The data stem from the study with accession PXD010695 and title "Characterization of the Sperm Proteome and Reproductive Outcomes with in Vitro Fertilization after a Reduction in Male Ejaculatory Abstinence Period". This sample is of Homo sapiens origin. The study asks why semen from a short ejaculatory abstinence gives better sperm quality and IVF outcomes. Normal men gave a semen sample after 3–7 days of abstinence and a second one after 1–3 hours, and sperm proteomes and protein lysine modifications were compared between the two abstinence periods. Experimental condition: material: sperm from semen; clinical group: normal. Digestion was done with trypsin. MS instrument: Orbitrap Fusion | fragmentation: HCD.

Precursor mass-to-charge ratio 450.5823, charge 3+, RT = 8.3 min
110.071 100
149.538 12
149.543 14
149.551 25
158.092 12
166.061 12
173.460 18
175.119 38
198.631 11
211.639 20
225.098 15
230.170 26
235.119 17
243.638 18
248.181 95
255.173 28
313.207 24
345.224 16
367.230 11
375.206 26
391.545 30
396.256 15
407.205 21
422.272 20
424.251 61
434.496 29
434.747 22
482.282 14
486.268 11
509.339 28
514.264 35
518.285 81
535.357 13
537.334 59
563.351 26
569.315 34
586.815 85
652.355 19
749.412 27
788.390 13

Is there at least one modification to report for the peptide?
Yes. To report: a TMT 6/10/11-plex tag on the N-terminus and oxidation on M5.

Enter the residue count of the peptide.
Residue count: 10.

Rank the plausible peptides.
(tmt)-HGIPM(ox)SHVAR
Posterior probability: 99%
Next best: -

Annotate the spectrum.
110.071 = imm H, 158.092 = y1-NH3, 175.119 = y1, 230.170 = cleaved tag, 345.224 = y3, 367.230 = b1, 375.206 = y7-CH4SO 2+, 396.256 = a2, 407.205 = y7 2+, 424.251 = b2, 482.282 = y4, 509.339 = a3, 537.334 = b3, 569.315 = y5, 652.355 = y6-CH4SO

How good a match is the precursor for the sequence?
The computed m/z is 450.5818; the error is therefore +1.0 ppm.